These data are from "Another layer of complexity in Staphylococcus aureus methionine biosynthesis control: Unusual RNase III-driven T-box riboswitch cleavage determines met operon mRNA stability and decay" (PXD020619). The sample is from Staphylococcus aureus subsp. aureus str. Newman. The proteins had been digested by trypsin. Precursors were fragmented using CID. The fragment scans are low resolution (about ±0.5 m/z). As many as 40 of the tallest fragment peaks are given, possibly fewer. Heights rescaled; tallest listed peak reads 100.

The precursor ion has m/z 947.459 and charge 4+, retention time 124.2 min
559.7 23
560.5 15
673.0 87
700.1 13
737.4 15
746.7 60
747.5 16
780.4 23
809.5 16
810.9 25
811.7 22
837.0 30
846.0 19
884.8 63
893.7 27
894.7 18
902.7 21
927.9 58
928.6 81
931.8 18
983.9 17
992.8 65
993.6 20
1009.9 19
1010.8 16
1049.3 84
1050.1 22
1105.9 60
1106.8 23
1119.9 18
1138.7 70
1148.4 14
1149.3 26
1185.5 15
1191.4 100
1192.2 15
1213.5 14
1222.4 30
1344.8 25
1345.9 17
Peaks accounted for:
* 809.5 = y7
* 1344.8 = y12
* 673.0 = y12 2+
* 746.7 = y13 2+
* 810.9 = y14 2+
* 884.8 = y15 2+
* 927.9 = y16 2+
* 992.8 = y17 2+
* 1049.3 = y18 2+
* 1191.4 = y32 3+
* 846.0 = b16 2+
* 902.7 = b17 2+
* 1148.4 = b21 2+
* 1222.4 = b22 2+
* 1105.9 = y19 2+ or b30 3+
* 1345.9 = y12 isotope
Peptide call: DTGTGDTLC[+57.0215]GEKNDIILESM[+15.9949]EFPEPVIHLSVEPK
ID confidence: 0.90
Modifications: carbamidomethylation on C9 and oxidation on M20
Formula: C163H260N40O59S2
Bonds covered: 9 of 33
From protein: Elongation factor G (fusA, A6QEJ9)
Species: Staphylococcus aureus
Observed mass: 3785.807 Da
Stretches of unproven order: D1-T2, G3-I16, P23-I27, H28-K34